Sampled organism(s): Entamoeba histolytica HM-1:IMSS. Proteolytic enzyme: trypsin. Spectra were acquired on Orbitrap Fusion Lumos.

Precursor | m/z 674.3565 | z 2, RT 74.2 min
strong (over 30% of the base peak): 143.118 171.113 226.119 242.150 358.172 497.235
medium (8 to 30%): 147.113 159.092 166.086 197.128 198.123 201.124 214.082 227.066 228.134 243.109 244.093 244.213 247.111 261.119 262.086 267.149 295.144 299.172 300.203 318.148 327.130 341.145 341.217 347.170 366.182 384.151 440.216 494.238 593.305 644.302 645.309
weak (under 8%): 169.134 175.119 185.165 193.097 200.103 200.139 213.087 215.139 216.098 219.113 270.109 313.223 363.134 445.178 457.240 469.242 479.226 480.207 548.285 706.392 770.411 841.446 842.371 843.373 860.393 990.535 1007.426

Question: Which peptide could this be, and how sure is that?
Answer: FFAQVLANVPQN (prob. 99%)

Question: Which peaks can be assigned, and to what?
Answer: 243.11 -> y2-H2O+, 244.09 -> y2-NH3+, 261.12 -> y2+, 267.15 -> a2+, 295.14 -> b2+, 299.17 -> int AQV, 341.15 -> y3-NH3+, 341.22 -> int QVL, 347.17 -> int FAQ, 358.17 -> y3+, 366.18 -> b3+, 440.22 -> y4-NH3+, 457.24 -> y4+, 494.24 -> b4+, 593.31 -> b5+, 706.39 -> b6+, 990.54 -> b9+

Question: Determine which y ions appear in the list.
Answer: y2, y3 and y4.

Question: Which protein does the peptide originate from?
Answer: Serine carboxypeptidase (S28) family protein (EHI_068090, C4LU03), residues 469 to 480; the same sequence is also encoded elsewhere (other genes: 1).

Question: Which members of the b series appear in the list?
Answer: b2, b3, b4, b5, b6 and b9.